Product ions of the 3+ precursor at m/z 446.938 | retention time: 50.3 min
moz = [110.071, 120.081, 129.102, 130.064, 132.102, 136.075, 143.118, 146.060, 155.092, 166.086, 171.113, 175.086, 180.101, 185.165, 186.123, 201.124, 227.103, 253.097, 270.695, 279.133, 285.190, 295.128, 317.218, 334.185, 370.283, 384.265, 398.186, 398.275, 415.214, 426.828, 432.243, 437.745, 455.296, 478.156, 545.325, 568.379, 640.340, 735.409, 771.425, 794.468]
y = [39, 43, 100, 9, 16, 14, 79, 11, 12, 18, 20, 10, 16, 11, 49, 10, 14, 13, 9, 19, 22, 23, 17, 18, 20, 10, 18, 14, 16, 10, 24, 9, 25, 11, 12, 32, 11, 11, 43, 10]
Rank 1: AVGKVIPELN(deam)GKL
Certainty: confident
Calculated mass: 1337.7919 Da | Matched intensity: 38% | Bonds covered: 7 of 12 | Protein match: Glyceraldehyde-3-phosphate dehydrogenase (GAPDH, P04406) | Protein positions: 216-228 | Species: Homo sapiens
Ion assignments: 132.102 -> y1 +L; 317.218 -> y3 +GK; 432.243 -> y4 +N(deam); 545.325 -> y5 +L; 771.425 -> y7 +PE; 171.113 -> b2 +AV; 455.296 -> b5 +GKV; 568.379 -> b6 +I; 794.468 -> b8 +PE; 415.214 -> y4-17; 143.118 -> a2; 285.190 -> internal VGK; 398.275 -> internal GKVI

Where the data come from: Derived from Homo sapiens. Which fragmentation method? HCD.